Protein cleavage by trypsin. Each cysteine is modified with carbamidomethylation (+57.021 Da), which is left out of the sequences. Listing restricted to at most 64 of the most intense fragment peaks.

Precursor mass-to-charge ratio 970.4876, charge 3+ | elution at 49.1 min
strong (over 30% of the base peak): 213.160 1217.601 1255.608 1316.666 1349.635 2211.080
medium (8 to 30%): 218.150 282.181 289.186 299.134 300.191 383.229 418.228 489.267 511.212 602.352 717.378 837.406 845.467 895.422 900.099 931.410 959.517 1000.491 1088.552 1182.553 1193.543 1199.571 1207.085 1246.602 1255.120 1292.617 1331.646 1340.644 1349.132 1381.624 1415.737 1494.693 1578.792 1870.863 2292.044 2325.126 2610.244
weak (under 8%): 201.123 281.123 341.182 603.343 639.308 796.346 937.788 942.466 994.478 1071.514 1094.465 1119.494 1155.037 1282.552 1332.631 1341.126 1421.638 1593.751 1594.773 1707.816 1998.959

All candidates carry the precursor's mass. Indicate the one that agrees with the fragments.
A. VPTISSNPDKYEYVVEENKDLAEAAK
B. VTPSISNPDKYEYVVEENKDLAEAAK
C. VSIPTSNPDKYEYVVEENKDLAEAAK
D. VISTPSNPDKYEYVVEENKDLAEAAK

(D)
Matched b and y fragment ions: 20 for A, 21 for B, 22 for C and 25 for D.

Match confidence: 99%
Peak annotations: 2211.080 is y(19), 1217.601 is y(11), 1316.666 is y(12), 213.160 is b(2), 1088.552 is y(10), 959.517 is y(9), 1255.120 is y(22)++, 383.229 is b(4)-H2O, 717.378 is y(7), 282.181 is b(3)-H2O, 1415.737 is y(13), 602.352 is y(6), 1578.792 is y(14), 2610.244 is y(23), 289.186 is y(3), 2325.126 is y(20), 218.150 is y(2), 1246.602 is b(22)++, 300.191 is b(3), 489.267 is y(5), 1494.693 is b(13), 299.134 is int PSN, 1331.646 is b(12), 418.228 is y(4), 1199.571 is y(11)-H2O, 511.212 is int PSNPD, 1349.132 is y(24)++, 1340.644 is y(24)-NH3++, 845.467 is y(8), 1707.816 is y(15), 639.308 is int PSNPDK, 341.182 is int PDK, 281.123 is int PSN-H2O, 1071.514 is y(10)-NH3, 1593.751 is b(14), 201.123 is y(2)-NH3, 796.346 is int PDKYEY